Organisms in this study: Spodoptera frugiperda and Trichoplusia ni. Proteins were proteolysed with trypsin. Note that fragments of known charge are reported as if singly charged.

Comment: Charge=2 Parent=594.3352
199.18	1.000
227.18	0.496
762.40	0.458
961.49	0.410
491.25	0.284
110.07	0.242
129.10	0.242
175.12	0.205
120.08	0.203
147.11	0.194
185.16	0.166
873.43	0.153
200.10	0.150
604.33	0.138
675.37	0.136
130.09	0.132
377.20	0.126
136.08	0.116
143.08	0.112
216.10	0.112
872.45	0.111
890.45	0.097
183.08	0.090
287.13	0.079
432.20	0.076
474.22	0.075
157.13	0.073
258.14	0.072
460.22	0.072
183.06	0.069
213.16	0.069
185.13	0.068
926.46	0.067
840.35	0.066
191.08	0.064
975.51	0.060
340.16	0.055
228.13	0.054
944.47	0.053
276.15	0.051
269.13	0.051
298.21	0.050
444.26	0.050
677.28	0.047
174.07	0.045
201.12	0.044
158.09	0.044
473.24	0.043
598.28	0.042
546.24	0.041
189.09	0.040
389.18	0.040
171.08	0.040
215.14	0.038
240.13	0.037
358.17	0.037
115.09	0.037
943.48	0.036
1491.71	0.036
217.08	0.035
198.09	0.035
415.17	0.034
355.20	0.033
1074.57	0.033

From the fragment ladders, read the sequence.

The neutral mass calculated from the precursor m/z 594.3352 and charge 2+ is 1186.656 Da.

Start at 19.018 (water plus a proton) and follow the y series from the C-terminus:
y1 147.11: +128.09 = K
y2 276.15: +129.04 = E
y3 377.20: +101.05 = T
y4 491.25: +114.05 = N
y5 604.33: +113.08 = L/I
y6 675.37: +71.04 = A
y7 762.40: +87.03 = S
y8 890.45: +128.05 = Q
y9 961.49: +71.04 = A
y10 1074.57: +113.08 = L/I
MH+ minus the last y ion: 113.09 = L/I

b ions in order from the N-terminus, measured from a proton (1.007):
b2 227.18: +226.17 = tentatively L/I + L/I
b3 298.21: +71.03 = A

Peptide: LLAQSAINTEK | calculated mass: 1186.656 Da. Caveat: nothing in these steps tells L from I.

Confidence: almost certain
Ion assignments: 147.11 (y1) | 276.15 (y2) | 377.20 (y3) | 491.25 (y4) | 604.33 (y5) | 675.37 (y6) | 762.40 (y7) | 890.45 (y8) | 961.49 (y9) | 1074.57 (y10) | 227.18 (b2) | 298.21 (b3) | 129.10 (y1-H2O) | 130.09 (y1-NH3) | 258.14 (y2-H2O) | 473.24 (y4-H2O) | 474.22 (y4-NH3) | 872.45 (y8-H2O) | 873.43 (y8-NH3) | 943.48 (y9-H2O) | 944.47 (y9-NH3) | 199.18 (a2) | 157.13 (LA-CO internal) | 185.13 (LA internal) | 198.09 (QS-H2O internal) | 200.10 (AQ internal) | 216.10 (QS internal) | 228.13 (IN internal) | 269.13 (AQS-H2O internal) | 287.13 (AQS internal) | 358.17 (AQSA internal)